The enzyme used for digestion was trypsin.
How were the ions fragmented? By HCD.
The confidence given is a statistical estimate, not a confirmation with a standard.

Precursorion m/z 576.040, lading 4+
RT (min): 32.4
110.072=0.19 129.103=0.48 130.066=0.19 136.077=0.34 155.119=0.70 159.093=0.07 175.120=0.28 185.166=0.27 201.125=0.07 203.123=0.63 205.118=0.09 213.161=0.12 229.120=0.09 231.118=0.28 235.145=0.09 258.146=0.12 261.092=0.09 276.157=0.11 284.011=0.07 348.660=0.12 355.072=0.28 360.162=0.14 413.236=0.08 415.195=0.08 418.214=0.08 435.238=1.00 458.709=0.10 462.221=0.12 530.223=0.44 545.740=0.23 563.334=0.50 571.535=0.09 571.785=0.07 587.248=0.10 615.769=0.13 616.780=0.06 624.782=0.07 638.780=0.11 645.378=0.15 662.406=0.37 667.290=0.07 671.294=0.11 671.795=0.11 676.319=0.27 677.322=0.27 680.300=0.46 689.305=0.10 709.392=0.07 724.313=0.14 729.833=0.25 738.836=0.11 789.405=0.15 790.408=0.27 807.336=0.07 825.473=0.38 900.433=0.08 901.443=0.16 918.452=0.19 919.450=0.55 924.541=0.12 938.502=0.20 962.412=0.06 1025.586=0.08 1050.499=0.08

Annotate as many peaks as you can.
435.238 [y3], 563.334 [y4], 680.300 [b11-H2O^2], 530.223 [b4], 825.473 [y6], 662.406 [y5], 136.077 [immonium Y], 175.120 [y1], 729.833 [b12-H2O^2], 545.740 [b9^2], 110.072 [immonium H], 645.378 [y5-NH3], 724.313 [b6], 924.541 [y7], 638.780 [b10^2], 738.836 [b12^2], 689.305 [b11^2], 587.248 [b5], 571.535 [precursor-H2O^4], 418.214 [y3-NH3], 415.195 [b3], 1025.586 [y8], 413.236 [y6^2], 571.785 [precursor-NH3^4], 807.336 [b7-H2O], 159.093 [immonium W], 201.125 [int. TV], 962.412 [b8]

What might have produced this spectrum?
REEDGHTHQWTVYVKPYR
Probability: 99%
Probably mixed in: VMEIVDADEK (2+), giving 231.118 [b2], 276.157 [y2], 360.162 [b3], 462.221 [y4], 676.319 [y6], 789.405 [y7], 918.452 [y8]